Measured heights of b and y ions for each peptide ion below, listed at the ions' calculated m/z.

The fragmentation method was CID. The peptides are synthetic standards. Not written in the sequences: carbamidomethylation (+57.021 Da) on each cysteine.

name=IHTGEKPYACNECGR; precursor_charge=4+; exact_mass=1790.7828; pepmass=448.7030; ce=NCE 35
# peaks
peak 175.1190 0.031 y1
peak 196.5892 0.031 y3++
peak 205.1133 0.002 b4++
peak 232.1404 0.321 y2
peak 251.1503 0.179 b2
peak 255.1414 0.005 b7+++
peak 261.1105 0.046 y4++
peak 309.4959 0.035 b8+++
peak 318.1319 0.035 y5++
peak 333.6821 0.059 b6++
peak 352.1979 0.033 b3
peak 382.2085 0.018 b7++
peak 386.5185 0.154 b10+++
peak 392.1711 0.969 y3
peak 398.1472 0.021 y6++
peak 409.2194 0.034 b4
peak 418.8500 0.057 y10+++
peak 461.8642 0.301 y11+++
peak 463.7402 0.032 b8++
peak 467.5470 1.000 b12+++
peak 499.2587 0.278 b9++
peak 514.5539 0.023 y13+++
peak 515.1974 0.191 y8++
peak 521.2137 0.175 y4
peak 538.2620 0.036 b5
peak 563.7239 0.015 y9++
peak 579.2740 0.352 b10++
peak 627.7714 0.043 y10++
peak 635.2566 0.054 y5
peak 636.2955 0.503 b11++
peak 666.3569 0.012 b6
peak 692.2927 0.017 y11++
peak 700.8168 0.237 b12++
peak 771.3272 0.003 y13++
//

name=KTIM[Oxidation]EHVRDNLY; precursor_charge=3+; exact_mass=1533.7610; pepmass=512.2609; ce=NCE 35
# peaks
peak 182.0812 0.261 y1
peak 230.1499 0.005 b2
peak 295.1652 0.022 y2
peak 310.1596 0.004 b5++
peak 343.2340 0.006 b3
peak 378.6891 0.043 b6++
peak 390.2060 0.006 y6++
peak 428.2233 0.016 b7++
peak 458.7354 0.044 y7++
peak 490.2694 0.014 b4
peak 506.2738 0.211 b8++
peak 523.2567 0.007 y8++
peak 524.2351 0.006 y4
peak 563.7873 0.092 b9++
peak 596.7744 0.033 y9++
peak 619.3120 0.023 b5
peak 620.8088 0.328 b10++
peak 653.3165 0.136 y10++
peak 677.3508 1.000 b11++
peak 680.3362 0.075 y5
peak 703.8403 0.735 y11++
peak 756.3709 0.015 b6
peak 779.4046 0.052 y6
peak 855.4393 0.006 b7
peak 916.4636 0.009 y7
peak 1011.5404 0.003 b8
peak 1045.5061 0.002 y8
peak 1126.5674 0.002 b9
peak 1192.5415 0.003 y9
//

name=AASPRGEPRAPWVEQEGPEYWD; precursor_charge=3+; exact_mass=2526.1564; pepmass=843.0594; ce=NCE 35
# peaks
peak 242.1373 0.001 b5++
peak 270.6481 0.001 b6++
peak 320.1241 0.037 y2
peak 327.1663 0.001 b4
peak 461.7463 0.014 b9++
peak 483.1874 0.033 y3
peak 483.2674 0.033 b5
peak 497.2649 0.014 b10++
peak 540.2889 0.004 b6
peak 545.7913 0.007 b11++
peak 612.2300 0.006 y4
peak 638.8309 0.076 b12++
peak 669.3315 0.025 b7
peak 688.3651 0.141 b13++
peak 709.2828 0.042 y5
peak 752.8864 0.107 b14++
peak 766.3043 0.096 y6
peak 766.3842 0.096 b8
peak 816.9157 0.087 b15++
peak 881.3970 0.263 y14++
peak 881.4370 0.263 b16++
peak 895.3469 0.031 y7
peak 909.9478 0.156 b17++
peak 922.4854 0.002 b9
peak 929.9234 0.014 y15++
peak 958.4741 0.004 b18++
peak 993.5225 0.002 b10
peak 994.4447 0.004 y16++
peak 1022.9554 0.391 y17++
peak 1022.9954 0.391 b19++
peak 1023.4054 0.391 y8
peak 1090.5752 0.005 b11
peak 1104.5271 1.000 b20++
peak 1149.5323 0.019 y19++
peak 1152.4480 0.035 y9
peak 1193.0483 0.008 y20++
peak 1197.5668 0.012 b21++
peak 1228.5669 0.001 y21++
peak 1251.5165 0.018 y10
peak 1276.6545 0.001 b12
peak 1437.5957 0.001 y11
peak 1504.7655 0.001 b14
peak 1534.6486 0.005 y12
peak 1605.6857 0.003 y13
//

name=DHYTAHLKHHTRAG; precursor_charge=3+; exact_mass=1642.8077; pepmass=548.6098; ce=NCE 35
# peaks
peak 202.6162 0.010 y4++
peak 253.0931 0.336 b2
peak 259.1057 0.008 b4++
peak 271.1457 0.046 y5++
peak 303.1775 0.038 y3
peak 339.6751 0.151 y6++
peak 363.1537 0.010 b6++
peak 404.2252 0.081 y4
peak 416.1565 0.101 b3
peak 460.2647 0.101 y8++
peak 483.7432 0.069 b8++
peak 517.2042 0.098 b4
peak 528.7941 0.301 y9++
peak 541.2841 0.258 y5
peak 564.3127 0.050 y10++
peak 588.2413 0.018 b5
peak 614.8365 0.437 y11++
peak 671.3260 0.043 b11++
peak 678.3430 0.208 y6
peak 696.3682 1.000 y12++
peak 725.3002 0.017 b6
peak 749.3765 0.054 b12++
peak 806.4380 0.064 y7
peak 838.3842 0.109 b7
peak 966.4792 0.067 b8
peak 1103.5381 0.016 b9
//

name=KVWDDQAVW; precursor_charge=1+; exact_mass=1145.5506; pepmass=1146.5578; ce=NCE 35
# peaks
peak 414.2500 0.031 b3
peak 503.2613 0.002 y4
peak 529.2769 0.114 b4
peak 644.3038 0.120 b5
peak 733.3151 0.002 y6
peak 772.3624 0.066 b6
peak 843.3995 0.177 b7
peak 919.3945 0.034 y7
peak 942.4680 1.000 b8
peak 1018.4629 0.004 y8
//

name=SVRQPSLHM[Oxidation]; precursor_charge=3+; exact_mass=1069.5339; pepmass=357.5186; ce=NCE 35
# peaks
peak 152.0597 0.002 y2++
peak 166.0532 0.063 y1
peak 172.1080 0.004 b3++
peak 187.1077 0.159 b2
peak 236.1373 0.103 b4++
peak 252.1178 0.009 y4++
peak 284.6637 0.034 b5++
peak 300.6441 0.244 y5++
peak 303.1122 0.027 y2
peak 328.1797 0.154 b6++
peak 343.2088 0.043 b3
peak 364.6734 0.005 y6++
peak 384.7218 0.009 b7++
peak 416.1962 0.150 y3
peak 442.7240 1.000 y7++
peak 453.2512 0.118 b8++
peak 471.2674 0.189 b4
peak 492.2582 0.055 y8++
peak 503.2282 0.061 y4
peak 568.3202 0.003 b5
peak 600.2810 0.075 y5
peak 655.3522 0.001 b6
peak 768.4363 0.002 b7
//